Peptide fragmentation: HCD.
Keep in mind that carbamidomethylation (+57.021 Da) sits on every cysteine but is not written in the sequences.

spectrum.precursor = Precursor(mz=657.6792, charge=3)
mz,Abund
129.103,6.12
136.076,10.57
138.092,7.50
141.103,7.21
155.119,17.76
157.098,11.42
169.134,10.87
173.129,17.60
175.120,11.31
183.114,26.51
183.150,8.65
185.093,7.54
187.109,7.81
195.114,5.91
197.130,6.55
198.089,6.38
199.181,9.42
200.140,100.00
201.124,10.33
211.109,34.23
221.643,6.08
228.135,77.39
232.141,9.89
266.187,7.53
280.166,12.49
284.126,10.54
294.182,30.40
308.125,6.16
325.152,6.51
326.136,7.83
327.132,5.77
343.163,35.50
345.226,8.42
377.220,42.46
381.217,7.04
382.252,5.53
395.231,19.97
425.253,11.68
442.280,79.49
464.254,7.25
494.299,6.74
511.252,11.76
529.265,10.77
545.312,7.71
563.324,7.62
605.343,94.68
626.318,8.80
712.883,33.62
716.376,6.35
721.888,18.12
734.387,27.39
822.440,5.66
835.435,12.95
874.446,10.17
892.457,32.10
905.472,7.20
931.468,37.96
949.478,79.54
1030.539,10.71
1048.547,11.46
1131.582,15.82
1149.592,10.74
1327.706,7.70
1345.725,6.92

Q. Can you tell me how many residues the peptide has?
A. Residues: 19.

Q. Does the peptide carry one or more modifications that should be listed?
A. None.

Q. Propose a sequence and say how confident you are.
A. NLDVSPPVTVGGTEYPLGR
Probability correct: 99%

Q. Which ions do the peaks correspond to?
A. y1 +R (175.120) | y2 +G (232.141) | y3 +L (345.226) | y4 +P (442.280) | y4 2+ (221.643) | y5 +Y (605.343) | y6 +E (734.387) | y7 +T (835.435) | y8 +G (892.457) | y9 +G (949.478) | y10 +V (1048.547) | y11 +T (1149.592) | y13 +PV (1345.725) | y14 2+ +P (721.888) | b2 +NL (228.135) | b3 +D (343.163) | b5 +VS (529.265) | b6 +P (626.318) | b8 +PV (822.440) | y4-NH3 (425.253) | y6-H2O (716.376) | y8-H2O (874.446) | y9-H2O (931.468) | y10-H2O (1030.539) | y11-H2O (1131.582) | y13-H2O (1327.706) | y14-H2O 2+ (712.883) | b2-NH3 (211.109) | b3-H2O (325.152) | b3-NH3 (326.136) | b5-H2O (511.252) | b9-H2O (905.472) | a2 (200.140) | VG-CO internal (129.103) | VG internal (157.098) | PV-CO internal (169.134) | VT-CO internal (173.129) | VT-H2O internal (183.114) | SP internal (185.093) | VS internal (187.109) | PP internal (195.114) | PV internal (197.130) | VT internal (201.124) | PPV internal (294.182) | VSPP internal (381.217) | PPVT internal (395.231) | PPVTV internal (494.299) | Y immonium (136.076)

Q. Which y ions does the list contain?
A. y1, y2, y3, y4, y5, y6, y7, y8, y9, y10, y11, y13 and y14.

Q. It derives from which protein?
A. Protein-arginine deiminase type-1 (PADI1, Q9ULC6), residues 411 to 429.